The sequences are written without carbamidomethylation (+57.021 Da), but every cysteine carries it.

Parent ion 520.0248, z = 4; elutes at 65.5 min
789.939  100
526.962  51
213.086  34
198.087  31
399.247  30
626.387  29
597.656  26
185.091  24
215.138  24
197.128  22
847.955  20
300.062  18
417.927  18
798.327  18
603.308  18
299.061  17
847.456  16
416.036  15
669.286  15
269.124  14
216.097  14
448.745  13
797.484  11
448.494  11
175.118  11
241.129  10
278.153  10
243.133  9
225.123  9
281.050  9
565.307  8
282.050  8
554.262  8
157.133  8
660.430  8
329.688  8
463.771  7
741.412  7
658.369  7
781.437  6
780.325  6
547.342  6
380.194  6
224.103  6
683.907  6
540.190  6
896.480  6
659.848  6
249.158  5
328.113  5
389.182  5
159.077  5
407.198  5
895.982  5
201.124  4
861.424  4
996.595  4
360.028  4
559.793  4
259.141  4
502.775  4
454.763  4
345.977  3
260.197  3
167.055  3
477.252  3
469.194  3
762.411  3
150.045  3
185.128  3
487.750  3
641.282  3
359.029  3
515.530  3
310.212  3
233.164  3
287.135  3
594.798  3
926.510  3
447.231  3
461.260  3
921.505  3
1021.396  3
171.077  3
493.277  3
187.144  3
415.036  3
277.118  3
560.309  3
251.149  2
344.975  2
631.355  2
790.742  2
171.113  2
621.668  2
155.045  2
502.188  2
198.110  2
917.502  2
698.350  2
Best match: GASAPDPDDVRPLKPCLLR
Confidence: 99%
Elemental formula: C89H149N27O28S | Calculated monoisotopic mass: 2076.0786 Da | Precursor mass error: -4.1 ppm | Bonds covered: 10 of 18 | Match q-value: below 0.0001 | From protein: DNA fragmentation factor subunit alpha (Dffa, A0A8C2MJP3) | Location: 6-24 | Protein's organism: Cricetulus griseus | Neutral mass: 2076.070 Da
Interpreted peaks: y1 at 175.118, b3-18 at 198.087, b3 at 216.097, a4 at 259.141, b4-18 at 269.124, b4 at 287.135, internal DPD at 328.113, y5^2 at 329.688, y10^3 at 417.927, y13^3 at 526.962, internal PDPDD at 540.190, y14^3 at 565.307, y15^3 at 597.656, y10^2 at 626.387, y5 at 658.369, y11^2 at 683.907, y12^2 at 741.412, y13^2 at 789.939, y14^2 at 847.456, y14^2 iso1 at 847.955, y15^2 at 895.982, y15^2 iso1 at 896.480, y8 at 996.595

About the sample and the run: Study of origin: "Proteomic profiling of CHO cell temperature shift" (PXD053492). Species sampled: Cricetulus griseus. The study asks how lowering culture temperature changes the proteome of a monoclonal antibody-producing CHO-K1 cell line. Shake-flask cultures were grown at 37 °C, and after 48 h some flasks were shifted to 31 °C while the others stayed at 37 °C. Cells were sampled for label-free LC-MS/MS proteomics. The proteins were cleaved with trypsin. Instrument: Orbitrap Eclipse (fragmentation by HCD).